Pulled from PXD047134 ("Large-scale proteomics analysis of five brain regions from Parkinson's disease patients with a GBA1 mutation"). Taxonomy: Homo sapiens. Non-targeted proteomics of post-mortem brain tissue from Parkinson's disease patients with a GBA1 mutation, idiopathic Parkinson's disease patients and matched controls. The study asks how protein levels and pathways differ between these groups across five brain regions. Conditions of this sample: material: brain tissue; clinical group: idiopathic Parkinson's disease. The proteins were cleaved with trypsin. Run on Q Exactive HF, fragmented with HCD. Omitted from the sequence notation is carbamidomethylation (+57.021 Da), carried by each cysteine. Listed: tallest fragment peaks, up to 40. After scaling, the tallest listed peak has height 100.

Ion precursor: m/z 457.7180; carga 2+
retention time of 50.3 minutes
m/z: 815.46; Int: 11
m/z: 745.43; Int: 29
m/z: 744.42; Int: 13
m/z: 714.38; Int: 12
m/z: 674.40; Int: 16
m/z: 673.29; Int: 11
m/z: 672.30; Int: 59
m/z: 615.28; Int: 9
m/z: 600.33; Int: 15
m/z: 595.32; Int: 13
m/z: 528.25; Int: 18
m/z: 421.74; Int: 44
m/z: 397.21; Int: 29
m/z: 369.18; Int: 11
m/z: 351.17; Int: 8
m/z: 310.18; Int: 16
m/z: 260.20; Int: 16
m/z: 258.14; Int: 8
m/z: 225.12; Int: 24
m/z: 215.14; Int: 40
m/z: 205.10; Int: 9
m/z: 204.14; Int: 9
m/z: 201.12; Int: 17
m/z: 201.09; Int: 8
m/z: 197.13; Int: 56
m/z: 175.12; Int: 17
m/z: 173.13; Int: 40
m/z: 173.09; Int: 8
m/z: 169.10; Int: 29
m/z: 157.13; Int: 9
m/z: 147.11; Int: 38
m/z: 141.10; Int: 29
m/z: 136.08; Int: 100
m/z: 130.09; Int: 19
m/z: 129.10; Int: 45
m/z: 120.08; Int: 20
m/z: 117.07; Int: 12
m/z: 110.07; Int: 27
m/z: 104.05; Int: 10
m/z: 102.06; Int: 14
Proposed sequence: ELGSMSYK, probability 0.99
PTMs: none
Theoretical neutral mass: 913.4215 Da
Backbone bonds with an ion: 6 of 7
Species: Homo sapiens
Measured neutral mass: 913.421 Da
Order not shown by the fragments: E1-L2
Identified fragments: a1 102.06 | imm. M 104.05 | y1-H2O 129.10 | y1-NH3 130.09 | imm. Y 136.08 | y1 147.11 | a2 215.14 | b2-H2O 225.12 | int. LGS 258.14 | y2 310.18 | b4-H2O 369.18 | y3 397.21 | y4 528.25 | y5 615.28 | y6 672.30